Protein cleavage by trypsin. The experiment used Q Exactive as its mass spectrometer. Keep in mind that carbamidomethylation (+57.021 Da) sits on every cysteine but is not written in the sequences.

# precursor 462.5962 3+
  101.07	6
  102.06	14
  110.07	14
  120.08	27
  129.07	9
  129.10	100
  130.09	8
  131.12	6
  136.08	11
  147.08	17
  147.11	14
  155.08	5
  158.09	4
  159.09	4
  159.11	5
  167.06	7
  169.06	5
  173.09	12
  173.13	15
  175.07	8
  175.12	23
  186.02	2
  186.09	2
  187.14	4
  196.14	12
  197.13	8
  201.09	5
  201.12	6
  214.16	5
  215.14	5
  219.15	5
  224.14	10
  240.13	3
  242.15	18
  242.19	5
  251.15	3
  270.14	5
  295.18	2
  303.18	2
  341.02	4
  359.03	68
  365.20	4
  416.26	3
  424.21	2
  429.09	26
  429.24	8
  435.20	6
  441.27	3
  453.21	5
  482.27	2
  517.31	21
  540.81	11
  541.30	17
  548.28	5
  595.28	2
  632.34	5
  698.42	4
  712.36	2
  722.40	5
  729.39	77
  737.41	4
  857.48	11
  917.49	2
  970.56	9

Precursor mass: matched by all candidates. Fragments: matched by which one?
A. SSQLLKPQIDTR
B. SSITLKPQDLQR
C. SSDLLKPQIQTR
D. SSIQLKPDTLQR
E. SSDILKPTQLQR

D (SSIQLKPDTLQR).

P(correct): 99%
Marked peaks:
- immonium Q, 101.07
- a2, 147.08
- y1-NH3, 158.09
- b2, 175.07
- y1, 175.12
- b3-H2O, 270.14
- y2, 303.18
- y6²⁺, 365.20
- y3, 416.26
- y7²⁺, 429.24
- y4, 517.31
- y9-H2O²⁺, 540.81
- y9-NH3²⁺, 541.30
- y5, 632.34
- y6-NH3, 712.36
- y6, 729.39
- b7-NH3, 737.41
- y7, 857.48
- y8, 970.56